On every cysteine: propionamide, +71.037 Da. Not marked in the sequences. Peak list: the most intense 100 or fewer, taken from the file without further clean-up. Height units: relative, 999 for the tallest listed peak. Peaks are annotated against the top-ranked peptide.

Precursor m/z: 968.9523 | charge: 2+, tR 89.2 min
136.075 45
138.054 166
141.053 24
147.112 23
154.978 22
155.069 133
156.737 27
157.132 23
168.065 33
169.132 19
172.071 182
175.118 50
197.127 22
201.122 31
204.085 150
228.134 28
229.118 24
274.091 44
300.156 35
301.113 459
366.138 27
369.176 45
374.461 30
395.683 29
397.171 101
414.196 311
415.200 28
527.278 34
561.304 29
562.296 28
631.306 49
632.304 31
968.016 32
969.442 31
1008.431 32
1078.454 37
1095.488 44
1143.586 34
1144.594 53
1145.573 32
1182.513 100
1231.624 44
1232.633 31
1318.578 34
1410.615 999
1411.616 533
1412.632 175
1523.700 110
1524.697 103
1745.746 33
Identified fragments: 175.118 [y1 +R] | 631.306 [y5] | 1095.488 [y9] | 1182.513 [y10 +S] | 1410.615 [y12 +PM] | 1523.700 [y13 +I] | 172.071 [b2 +NG] | 301.113 [b3 +E] | 414.196 [b4 +I] | 527.278 [b5 +I] | 1078.454 [y9-NH3] | 397.171 [b4-NH3] | 1745.746 [b16-NH3] | 300.156 [int. GEI] | 415.200 [b4 iso1] | 632.304 [y5 iso1] | 1411.616 [y12 iso1] | 1412.632 [y12 iso2] | 1524.697 [y13 iso1]
Sequences that fit:
1. NGEIIPMSSEFTPETER: near certain
Calculated monoisotopic mass: 1935.8884 Da
Intensity explained: 72%
Backbone bonds with an ion: 8 of 16
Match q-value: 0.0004
Source protein: Protein phosphatase 1H (PPM1H, Q9ULR3)
Order taken from the database: N1-G2, P6-M7, S9-T12, P13-E16

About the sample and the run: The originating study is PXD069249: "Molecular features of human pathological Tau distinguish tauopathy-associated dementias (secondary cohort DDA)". The sample was prepared from Homo sapiens. Proteins were cut into peptides with trypsin. MS instrument: Q Exactive HF | fragmentation: HCD.